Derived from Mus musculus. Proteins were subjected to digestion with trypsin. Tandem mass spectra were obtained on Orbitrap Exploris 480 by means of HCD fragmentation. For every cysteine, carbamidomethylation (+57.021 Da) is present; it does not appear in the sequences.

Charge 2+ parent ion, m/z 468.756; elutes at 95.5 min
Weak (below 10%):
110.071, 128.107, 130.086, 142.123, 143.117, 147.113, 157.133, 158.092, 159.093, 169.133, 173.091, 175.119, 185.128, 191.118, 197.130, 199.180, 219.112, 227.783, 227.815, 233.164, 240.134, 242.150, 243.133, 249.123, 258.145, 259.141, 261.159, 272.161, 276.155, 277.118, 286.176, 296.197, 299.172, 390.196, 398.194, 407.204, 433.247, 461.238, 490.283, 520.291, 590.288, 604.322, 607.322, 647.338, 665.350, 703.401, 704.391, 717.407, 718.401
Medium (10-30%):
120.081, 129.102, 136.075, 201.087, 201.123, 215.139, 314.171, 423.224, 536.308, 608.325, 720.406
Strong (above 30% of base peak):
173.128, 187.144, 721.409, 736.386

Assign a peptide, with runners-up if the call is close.
#1 SLAELFEK (confident)

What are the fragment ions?
173.128,a2
736.386,y6
201.123,b2
120.081,imm. F
423.224,y3
314.171,int LAE
129.102,y1-H2O
215.139,int EL-CO
201.087,int AE
536.308,y4
276.155,y2
258.145,y2-H2O
147.113,y1
665.350,y5
130.086,y1-NH3
277.118,int FE
261.159,int LF
233.164,int LF-CO
461.238,int AELF
647.338,y5-H2O
173.091,int AE-CO
185.128,int LA
243.133,int EL
249.123,int FE-CO
157.133,int LA-CO
272.161,b3

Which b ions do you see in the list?
b2 and b3.

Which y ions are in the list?
y1, y2, y3, y4, y5 and y6.

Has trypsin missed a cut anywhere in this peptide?
None.